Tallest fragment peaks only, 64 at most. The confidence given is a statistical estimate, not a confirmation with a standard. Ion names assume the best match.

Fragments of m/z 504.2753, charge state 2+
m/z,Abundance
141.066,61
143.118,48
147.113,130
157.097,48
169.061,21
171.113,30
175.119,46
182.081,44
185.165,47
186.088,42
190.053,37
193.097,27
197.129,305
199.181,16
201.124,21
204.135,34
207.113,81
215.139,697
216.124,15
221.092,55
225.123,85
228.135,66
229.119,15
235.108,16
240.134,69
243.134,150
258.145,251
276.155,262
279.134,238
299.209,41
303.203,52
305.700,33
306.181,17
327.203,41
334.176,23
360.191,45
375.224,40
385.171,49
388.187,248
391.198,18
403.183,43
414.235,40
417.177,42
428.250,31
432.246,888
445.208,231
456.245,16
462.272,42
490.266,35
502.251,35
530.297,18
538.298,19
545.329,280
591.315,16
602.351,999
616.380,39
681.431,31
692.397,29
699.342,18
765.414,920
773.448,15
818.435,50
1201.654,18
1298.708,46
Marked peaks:
| m/z | ion |
|---|---|
| 147.11 | y1 |
| 276.16 | y2 |
| 375.22 | y3 |
| 432.25 | y4 |
| 545.33 | y5 |
| 602.35 | y6 |
| 765.41 | y7 |
| 243.13 | b2 |
| 258.15 | y2-18 |
| 414.24 | y4-18 |
| 225.12 | b2-18 |
| 388.19 | b3-18 |
| 445.21 | b4-18 |
| 215.14 | a2 |
| 143.12 | internal-GI-28 |
| 157.10 | internal-GV |
| 171.11 | internal-GI |
| 193.10 | internal-YG-28 |
| 201.12 | internal-VE-28 |
| 221.09 | internal-YG |
| 228.14 | internal-GIG |
| 229.12 | internal-VE |
| 327.20 | internal-GIGV |
| 334.18 | internal-LYG |
| 391.20 | internal-YGIG |
Plausible peptides:
1. ELYGIGVEK - 99%
Chemical formula: C46H74N10O15 | Theoretical neutral mass: 1006.5335 Da | Precursor mass error: +2.5 ppm | Share of listed intensity explained: 75% | Bond coverage: 7 of 8 | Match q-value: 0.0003 | Taxon: Mus musculus | Stretches of unproven order: E1-L2

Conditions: Species of origin: Mus musculus. Sample conditions: material: RNA pull-down eluate from differentiated neuronal cell lysate; extract: desthiobiotinylated RNA affinity purification. The digestion used trypsin. Data acquired on Q Exactive HF. Peaks come from MaxQuant's processed lists, in which most multiply charged fragments are given as 1+.